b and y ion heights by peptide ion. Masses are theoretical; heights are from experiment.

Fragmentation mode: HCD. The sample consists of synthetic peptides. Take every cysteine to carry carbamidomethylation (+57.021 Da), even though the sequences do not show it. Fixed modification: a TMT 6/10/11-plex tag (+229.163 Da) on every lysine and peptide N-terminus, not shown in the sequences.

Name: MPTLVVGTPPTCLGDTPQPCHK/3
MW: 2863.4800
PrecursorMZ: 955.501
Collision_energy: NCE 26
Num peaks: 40
361.21 160 b1
376.28 60 y1
385.71 130 y4++
498.27 290 y6++
513.33 40 y2
548.79 310 y7++
559.31 20 b3
606.31 30 y8++
634.82 60 y9++
672.40 70 b4
673.37 20 y3
691.36 40 y10++
770.42 320 y4
771.46 200 b5
870.53 190 b6
898.48 30 y5
918.95 999 y14++
927.55 130 b7
969.47 40 y15++
995.53 390 y6
997.98 110 y16++
1028.60 869 b8
1047.52 70 y17++
1096.58 100 y7
1097.05 20 y18++
1211.60 40 y8
1245.11 30 b21++
1252.65 140 y21++
1268.63 130 y9
1323.75 30 b11
1381.71 40 y10
1483.79 20 b12
1541.74 20 y11
1596.87 20 b13
1642.79 10 y12
1653.89 10 b14
1739.84 40 y13
1768.92 70 b15
1836.89 50 y14
1869.97 60 b16

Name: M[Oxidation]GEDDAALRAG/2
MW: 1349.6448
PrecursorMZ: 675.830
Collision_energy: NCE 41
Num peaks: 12
147.08 40 y2
303.18 100 y3
416.26 50 y4
487.30 80 y5
558.34 999 y6
673.36 549 y7
788.39 160 y8
793.32 110 b5
864.36 110 b6
917.43 90 y9
935.40 90 b7
974.45 500 y10

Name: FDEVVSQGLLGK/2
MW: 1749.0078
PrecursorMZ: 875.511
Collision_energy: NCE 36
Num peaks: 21
376.28 689 y1
377.24 240 b1
433.30 829 y2
492.27 889 b2
546.38 519 y3
621.31 989 b3
659.47 140 y4
716.49 659 y5
720.38 999 b4
819.45 779 b5
844.55 270 y6
906.48 290 b6
931.58 929 y7
1030.65 549 y8
1034.54 230 b7
1091.56 470 b8
1129.71 230 y9
1204.64 390 b9
1258.76 320 y10
1317.73 280 b10
1373.78 230 y11

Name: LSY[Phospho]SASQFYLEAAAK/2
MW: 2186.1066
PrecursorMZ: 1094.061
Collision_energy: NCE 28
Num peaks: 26
343.25 789 b1
376.28 999 y1
430.29 170 b2
447.31 749 y2
518.35 470 y3
589.39 729 y4
673.32 160 b3
718.43 509 y5
760.35 130 b4
831.39 220 b5
831.51 360 y6
918.42 120 b6
994.58 420 y7
1046.48 390 b7
1141.65 400 y8
1193.54 320 b8
1269.70 130 y9
1356.61 330 b9
1427.77 160 y11
1469.69 270 b10
1514.81 170 y12
1598.73 360 b11
1669.77 230 b12
1740.81 160 b13
1811.85 220 b14
1844.87 250 y14

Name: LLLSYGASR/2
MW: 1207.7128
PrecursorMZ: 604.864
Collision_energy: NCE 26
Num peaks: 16
175.12 539 y1
262.15 40 y2
333.19 40 y3
343.25 859 b1
390.21 70 y4
456.34 549 b2
553.27 160 y5
569.42 490 b3
640.30 430 y6
656.45 300 b4
753.39 589 y7
819.52 230 b5
866.47 999 y8
876.54 240 b6
947.58 509 b7
1034.61 480 b8